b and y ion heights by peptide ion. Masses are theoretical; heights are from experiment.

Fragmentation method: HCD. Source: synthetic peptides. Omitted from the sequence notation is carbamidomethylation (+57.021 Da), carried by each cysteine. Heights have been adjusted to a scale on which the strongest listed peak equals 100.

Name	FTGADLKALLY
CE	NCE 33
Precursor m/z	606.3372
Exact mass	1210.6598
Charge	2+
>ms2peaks
182.081 100 y1, 249.123 82 b2, 295.165 48 y2, 306.145 14 b3, 377.182 6 b4, 492.209 11 b5,
605.293 15 b6, 607.381 21 y5, 720.465 22 y6, 733.388 11 b7, 804.425 46 b8, 835.492 22 y7,
917.509 84 b9, 963.551 63 y9, 1030.593 21 b10, 1064.599 14 y10

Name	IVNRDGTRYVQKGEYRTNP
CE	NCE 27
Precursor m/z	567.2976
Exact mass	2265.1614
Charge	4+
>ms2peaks
116.071 33 y1, 556.953 100 y14+++, 598.331 33 b5, 651.849 33 b11++, 715.897 33 b12++, 717.707 83 b18+++,
718.366 50 y18+++, 836.390 33 y7

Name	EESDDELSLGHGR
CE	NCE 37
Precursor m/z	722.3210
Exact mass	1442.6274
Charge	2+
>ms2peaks
175.119 14 y1, 232.140 27 y2, 259.092 16 b2, 313.672 3 y6++, 369.199 17 y3, 426.221 59 y4,
492.249 2 y9++, 539.305 35 y5, 576.178 3 b5, 593.278 2 y11++, 626.337 100 y6, 739.421 55 y7,
868.464 34 y8, 983.490 27 y9, 1098.517 18 y10, 1185.549 42 y11

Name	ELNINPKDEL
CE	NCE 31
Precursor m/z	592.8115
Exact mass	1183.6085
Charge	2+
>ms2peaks
132.102 11 y1, 243.134 31 b2, 357.177 21 b3, 504.266 27 y4, 601.319 100 y5, 715.362 48 y6,
924.479 8 b8, 942.489 32 y8

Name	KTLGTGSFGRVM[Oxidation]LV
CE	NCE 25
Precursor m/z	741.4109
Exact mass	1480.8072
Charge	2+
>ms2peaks
118.086 7 y1, 230.150 39 b2, 231.170 9 y2, 343.234 30 b3, 378.206 19 y3, 400.255 18 b4,
477.274 7 y4, 501.303 30 b5, 541.787 3 y10++, 552.812 7 b11++, 558.325 11 b6, 570.298 7 y11++,
626.329 62 b12++, 626.840 41 y12++, 633.375 5 y5, 645.357 15 b7, 677.363 36 y13++, 682.871 100 b13++,
690.397 30 y6, 792.425 14 b8, 837.465 20 y7, 924.497 23 y8, 981.519 47 y9, 1005.548 8 b10,
1082.566 24 y10, 1104.616 7 b11, 1139.588 62 y11, 1252.672 54 y12, 1353.719 28 y13

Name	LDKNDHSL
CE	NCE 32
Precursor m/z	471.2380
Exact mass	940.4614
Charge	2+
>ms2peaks
110.071 11 immonium H, 132.102 22 y1, 219.134 56 y2, 229.118 34 b2, 356.193 36 y3, 357.182 48 y6++,
362.175 35 b6++, 405.691 66 b7++, 414.696 68 y7++, 585.263 55 y5, 713.358 88 y6, 723.342 23 b6,
810.374 29 b7, 828.385 100 y7

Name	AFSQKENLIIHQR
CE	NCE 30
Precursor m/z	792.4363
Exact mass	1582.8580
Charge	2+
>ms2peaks
175.119 35 y1, 219.113 35 b2, 303.178 35 y2, 440.236 65 y3, 553.320 53 y4, 575.838 29 y9++,
639.867 12 y10++, 666.405 41 y5, 683.383 65 y11++, 691.341 12 b6, 893.532 53 y7, 1022.574 100 y8,
1031.552 12 b9, 1150.669 59 y9, 1365.760 18 y11